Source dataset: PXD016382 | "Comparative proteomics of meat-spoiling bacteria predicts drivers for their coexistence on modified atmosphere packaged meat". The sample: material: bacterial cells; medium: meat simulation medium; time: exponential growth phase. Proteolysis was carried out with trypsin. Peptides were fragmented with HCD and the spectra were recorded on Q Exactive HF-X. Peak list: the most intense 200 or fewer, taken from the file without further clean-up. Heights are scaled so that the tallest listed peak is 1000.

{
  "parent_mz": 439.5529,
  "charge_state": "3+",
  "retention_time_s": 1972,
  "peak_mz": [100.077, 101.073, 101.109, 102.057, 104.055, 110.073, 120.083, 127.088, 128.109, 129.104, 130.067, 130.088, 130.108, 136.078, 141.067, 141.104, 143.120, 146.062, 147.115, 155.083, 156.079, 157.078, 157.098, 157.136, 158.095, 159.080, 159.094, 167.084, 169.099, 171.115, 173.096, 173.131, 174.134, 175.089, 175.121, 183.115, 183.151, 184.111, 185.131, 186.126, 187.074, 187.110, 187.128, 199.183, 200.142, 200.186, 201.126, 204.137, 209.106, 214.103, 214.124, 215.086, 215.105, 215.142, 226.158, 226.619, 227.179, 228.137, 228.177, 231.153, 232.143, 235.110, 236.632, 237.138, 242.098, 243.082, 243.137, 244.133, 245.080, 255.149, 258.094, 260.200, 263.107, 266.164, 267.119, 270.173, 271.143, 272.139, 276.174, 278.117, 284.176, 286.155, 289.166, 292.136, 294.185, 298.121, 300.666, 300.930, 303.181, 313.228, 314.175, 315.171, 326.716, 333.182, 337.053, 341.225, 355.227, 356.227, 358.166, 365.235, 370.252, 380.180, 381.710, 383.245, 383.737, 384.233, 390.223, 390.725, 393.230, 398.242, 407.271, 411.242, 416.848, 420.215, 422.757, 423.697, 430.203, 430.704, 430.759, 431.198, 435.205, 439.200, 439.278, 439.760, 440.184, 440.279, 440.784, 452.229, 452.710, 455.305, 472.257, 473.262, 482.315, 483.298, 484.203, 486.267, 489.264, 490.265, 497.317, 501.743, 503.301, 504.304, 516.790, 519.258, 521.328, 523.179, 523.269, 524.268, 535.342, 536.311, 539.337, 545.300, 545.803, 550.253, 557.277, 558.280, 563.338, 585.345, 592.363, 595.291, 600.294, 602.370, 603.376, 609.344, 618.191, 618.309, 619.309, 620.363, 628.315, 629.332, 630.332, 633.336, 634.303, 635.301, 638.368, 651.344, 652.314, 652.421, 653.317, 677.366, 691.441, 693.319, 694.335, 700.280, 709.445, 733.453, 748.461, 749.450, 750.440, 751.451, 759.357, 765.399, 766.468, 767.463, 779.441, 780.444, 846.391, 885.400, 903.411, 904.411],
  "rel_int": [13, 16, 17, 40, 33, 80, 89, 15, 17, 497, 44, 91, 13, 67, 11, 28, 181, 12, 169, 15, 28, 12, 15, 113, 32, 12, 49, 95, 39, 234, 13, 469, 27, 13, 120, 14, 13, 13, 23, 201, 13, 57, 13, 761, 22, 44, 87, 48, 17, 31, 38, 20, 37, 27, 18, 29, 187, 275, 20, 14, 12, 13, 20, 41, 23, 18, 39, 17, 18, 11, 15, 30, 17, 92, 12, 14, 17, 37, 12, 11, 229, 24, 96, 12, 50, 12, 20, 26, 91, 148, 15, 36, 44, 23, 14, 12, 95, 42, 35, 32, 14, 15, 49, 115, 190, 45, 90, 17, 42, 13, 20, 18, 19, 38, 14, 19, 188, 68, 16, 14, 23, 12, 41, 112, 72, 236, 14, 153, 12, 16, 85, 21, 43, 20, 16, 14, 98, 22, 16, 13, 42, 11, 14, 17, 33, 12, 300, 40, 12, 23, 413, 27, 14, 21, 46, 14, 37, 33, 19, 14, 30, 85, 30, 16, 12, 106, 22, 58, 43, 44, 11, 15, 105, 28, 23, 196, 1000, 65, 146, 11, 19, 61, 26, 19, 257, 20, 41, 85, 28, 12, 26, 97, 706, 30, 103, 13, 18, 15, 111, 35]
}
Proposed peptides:
  SLNVGSMAHSEGK | very likely
Mods: none
Formula: C53H89N17O20S
Theoretical neutral mass: 1315.6190 Da
Mass error: +13.5 ppm
Backbone bonds with an ion: 11 of 12
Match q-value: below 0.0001
Neutral mass: 1315.637 Da
Stretches of unproven order: S1-L2
Assigned peaks: 101.109 immonium K, 102.057 immonium E, 104.055 immonium M, 110.073 immonium H, 129.104 y1-H2O, 130.088 y1-NH3, 130.108 y1-H2O M+1, 147.115 y1, 173.131 a2, 174.134 a2 M+1, 183.115 b2-H2O, 186.126 y2-H2O, 187.110 y2-NH3, 187.128 y2-H2O M+1, 201.126 b2, 204.137 y2, 315.171 b3, 333.182 y3, 380.180 y7++, 420.215 y4, 423.697 y8++, 501.743 y10++, 550.253 y11-NH3++, 557.277 y5, 558.280 y5 M+1, 628.315 y6, 759.357 y7, 846.391 y8, 885.400 y9-H2O, 903.411 y9, 904.411 y9 M+1